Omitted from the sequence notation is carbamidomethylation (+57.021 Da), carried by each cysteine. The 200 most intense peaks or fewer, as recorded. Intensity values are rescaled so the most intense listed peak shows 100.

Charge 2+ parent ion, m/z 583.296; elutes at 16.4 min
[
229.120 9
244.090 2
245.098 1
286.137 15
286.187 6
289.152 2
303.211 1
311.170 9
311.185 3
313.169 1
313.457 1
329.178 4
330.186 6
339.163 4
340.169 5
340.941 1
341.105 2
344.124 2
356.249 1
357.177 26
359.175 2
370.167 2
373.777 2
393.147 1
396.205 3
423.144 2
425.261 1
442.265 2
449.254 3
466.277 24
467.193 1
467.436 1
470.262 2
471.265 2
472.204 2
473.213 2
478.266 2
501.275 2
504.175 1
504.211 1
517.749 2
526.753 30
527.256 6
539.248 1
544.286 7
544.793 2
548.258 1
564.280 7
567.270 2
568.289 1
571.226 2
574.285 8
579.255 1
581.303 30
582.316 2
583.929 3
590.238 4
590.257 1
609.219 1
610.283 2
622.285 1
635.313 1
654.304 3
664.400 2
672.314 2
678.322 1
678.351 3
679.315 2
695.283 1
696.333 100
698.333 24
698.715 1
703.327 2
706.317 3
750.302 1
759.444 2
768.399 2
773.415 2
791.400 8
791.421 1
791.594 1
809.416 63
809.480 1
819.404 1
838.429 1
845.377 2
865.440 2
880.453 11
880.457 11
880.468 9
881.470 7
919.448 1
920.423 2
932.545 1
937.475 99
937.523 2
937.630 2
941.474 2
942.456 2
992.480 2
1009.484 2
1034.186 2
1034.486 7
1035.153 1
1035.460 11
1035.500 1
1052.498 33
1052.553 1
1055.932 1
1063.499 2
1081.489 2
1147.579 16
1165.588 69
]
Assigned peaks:
| m/z | ion |
|---|---|
| 303.211 | y2 +KR |
| 466.277 | y3 +Y |
| 581.303 | y4 +D |
| 696.333 | y5 +D |
| 809.416 | y6 +I |
| 880.453 | y7 +A |
| 937.475 | y8 +G |
| 1052.498 | y9 +D |
| 526.753 | y9++ |
| 229.120 | b2 +LD |
| 286.137 | b3 +G |
| 357.177 | b4 +A |
| 470.262 | b5 +I |
| 286.187 | y2-NH3 |
| 449.254 | y3-NH3 |
| 564.280 | y4-NH3 |
| 678.322 | y5-H2O |
| 791.400 | y6-H2O |
| 396.205 | y6-H2O++ |
| 1034.486 | y9-H2O |
| 517.749 | y9-H2O++ |
| 339.163 | b4-H2O |
| 567.270 | b6-H2O |
| 845.377 | b8-H2O |
| 442.265 | a5 |
| 574.285 | parent-H2O++ |
| 1165.588 | parent |
| 244.090 | int. DGA |
| 527.256 | y9++ isotope |
Peptide call: LDGAIDDYKR
Chance of being right: 99%
Modifications: none
Theoretical neutral mass: 1164.5775 Da
Matched intensity: 72%
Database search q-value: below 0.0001
Protein's organism: Brucella abortus
Residues the ladder does not order: K9-R10

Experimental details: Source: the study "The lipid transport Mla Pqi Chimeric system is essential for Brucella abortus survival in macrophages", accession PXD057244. Sample source (organism): Brucella abortus. Conditions of this sample: material: cell lysate; extract: Strep-tag affinity pull-down of MpcA (MagStrep XT beads). Proteins were proteolysed with trypsin. Mass spectrometer used: timsTOF Pro.